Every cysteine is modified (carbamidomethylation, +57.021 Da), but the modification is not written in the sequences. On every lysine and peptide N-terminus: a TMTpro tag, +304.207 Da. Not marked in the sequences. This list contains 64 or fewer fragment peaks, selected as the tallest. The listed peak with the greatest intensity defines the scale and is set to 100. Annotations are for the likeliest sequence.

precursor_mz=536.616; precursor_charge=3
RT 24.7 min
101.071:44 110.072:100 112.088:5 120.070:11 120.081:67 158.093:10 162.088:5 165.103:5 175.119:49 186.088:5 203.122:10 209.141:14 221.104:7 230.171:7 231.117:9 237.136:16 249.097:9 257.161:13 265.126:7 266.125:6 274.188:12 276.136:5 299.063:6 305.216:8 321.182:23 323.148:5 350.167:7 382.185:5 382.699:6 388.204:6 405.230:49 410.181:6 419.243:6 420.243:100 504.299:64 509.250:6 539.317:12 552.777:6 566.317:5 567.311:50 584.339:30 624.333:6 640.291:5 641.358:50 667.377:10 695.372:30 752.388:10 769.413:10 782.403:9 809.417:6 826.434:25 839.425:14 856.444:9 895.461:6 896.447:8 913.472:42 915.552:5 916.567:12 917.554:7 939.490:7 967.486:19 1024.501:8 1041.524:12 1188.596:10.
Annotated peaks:
110.072,immonium H
420.243,b1
120.081,immonium F
504.299,y4
567.311,b2
641.358,y5
175.119,y1
405.230,y3
101.071,immonium Q
913.472,y8
695.372,b3
826.434,y7
321.182,y5++
967.486,b6
237.136,int(HV)
209.141,int(HV-CO)
839.425,b5
257.161,y2-NH3
274.188,y2
539.317,a2
1041.524,y9
667.377,a3
203.122,int(VM-CO)
752.388,y6-NH3
158.093,y1-NH3
1188.596,y10
769.413,y6
231.117,int(VM)
782.403,b4
896.447,y8-NH3
305.216,tag ion
1024.501,y9-NH3
939.490,a6
388.204,y3-NH3
552.777,b7++
624.333,y5-NH3
266.125,int(QH)
809.417,y7-NH3
410.181,int(SGQH)
895.461,y8-H2O
323.148,int(GQH)
186.088,int(GQ)
112.088,immonium R-NH3
276.136,int(FQ)
Rank 1: DFQSGQHVMVR
Conf.: very high, 99%
PTMs: only the fixed ones; Molecular formula: C63[13C]7H111N19[15N]2O20S; Backbone bonds with an ion: 10 of 10; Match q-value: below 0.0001; Protein match: Vesicle-fusing ATPase (Nsf, P46460); Location: 28-38; Protein's organism: Mus musculus; Measured neutral mass: 1606.826 Da; Order not fixed by the main ion series: none

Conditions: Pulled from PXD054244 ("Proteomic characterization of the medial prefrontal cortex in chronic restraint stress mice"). Organism: Mus musculus. Medial prefrontal cortex lysed in SDS buffer with protease inhibitors, reduced with DTT, alkylated with iodoacetamide, acetone precipitated, digested, TMT labelled; LC-MS/MS on Orbitrap Fusion Lumos. Sample conditions: material: medial prefrontal cortex. Proteins were proteolysed with trypsin. Instrument of acquisition: Orbitrap Fusion Lumos.